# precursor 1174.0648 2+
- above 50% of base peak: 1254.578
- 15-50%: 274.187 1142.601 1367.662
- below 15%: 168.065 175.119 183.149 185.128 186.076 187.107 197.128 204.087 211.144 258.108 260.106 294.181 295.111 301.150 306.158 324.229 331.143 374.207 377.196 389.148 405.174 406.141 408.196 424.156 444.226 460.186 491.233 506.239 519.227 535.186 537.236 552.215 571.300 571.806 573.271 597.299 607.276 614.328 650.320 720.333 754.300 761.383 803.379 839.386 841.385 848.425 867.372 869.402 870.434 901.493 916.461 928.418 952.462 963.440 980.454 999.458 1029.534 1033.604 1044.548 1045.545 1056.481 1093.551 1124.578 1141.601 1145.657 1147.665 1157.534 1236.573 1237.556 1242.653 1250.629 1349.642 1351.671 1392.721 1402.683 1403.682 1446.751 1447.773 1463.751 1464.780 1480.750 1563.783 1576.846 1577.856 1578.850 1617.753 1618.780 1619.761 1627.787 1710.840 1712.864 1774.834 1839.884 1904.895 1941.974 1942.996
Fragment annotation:
y12	1254.578
y13	1367.662
y14	1480.750
internal-LP	211.144
y1	175.119
y15-CH4SO	1563.783
y10	1056.481
b7	867.372
y16-CH4SO	1710.840
y12-H2O	1236.573
internal-LP-CO	183.149
b8	980.454
y8	928.418
y3	377.196
internal-MQ	260.106
y12-NH3	1237.556
internal-EFM[Oxidation]-H2O	406.141
internal-EFM[Oxidation]	424.156
y16	1774.834
internal-QE	258.108
y15	1627.787
internal-ILP	324.229
b6	720.333
internal-FM[Oxidation]I	408.196
b5	573.271
b8-CH4SO	916.461
y7	841.385
y5	607.276
internal-MQE	389.148
internal-EFM[Oxidation]I	537.236
b7-CH4SO	803.379
y11	1157.534
y9	999.458
internal-AMQE	460.186
internal-AMQ	331.143
y17-CH4SO	1839.884
b13-NH3	1402.683
y4	506.239
internal-QEFM[Oxidation]	552.215
y17++	952.462
internal-FM[Oxidation]	295.111
b2	185.128
b4	444.226
internal-QEF	405.174
y13-H2O	1349.642
b9	1093.551
y2	306.158
b8-NH3	963.440
Best hit: LAMQEFM[Oxidation]ILPTGASSFTEAMR - secure
PTMs: oxidation on M7; Calculated monoisotopic mass: 2346.1058 Da; Precursor error: +3.9 ppm; Share of listed intensity explained: 63%; Bonds covered: 17 of 20; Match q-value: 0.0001; Organism: Dreissena polymorpha; Observed mass: 2346.115 Da
Likely interfering peptide: SVNMPIIGGHSGVTIIPLISQC[Carbamidomethyl]TPPVSFPQDVR, 3+, precursor 1172.96. Ions: b2 187.107, y2 274.187, b3 301.150, y5 614.328, y7 848.425, y9 1044.548, y10 1141.601, y11 1242.653, b16 1576.846

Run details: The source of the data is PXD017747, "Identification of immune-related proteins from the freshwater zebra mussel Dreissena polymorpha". Organism(s): Dreissena polymorpha. For digestion, trypsin was used. Acquisition was done on Q Exactive HF.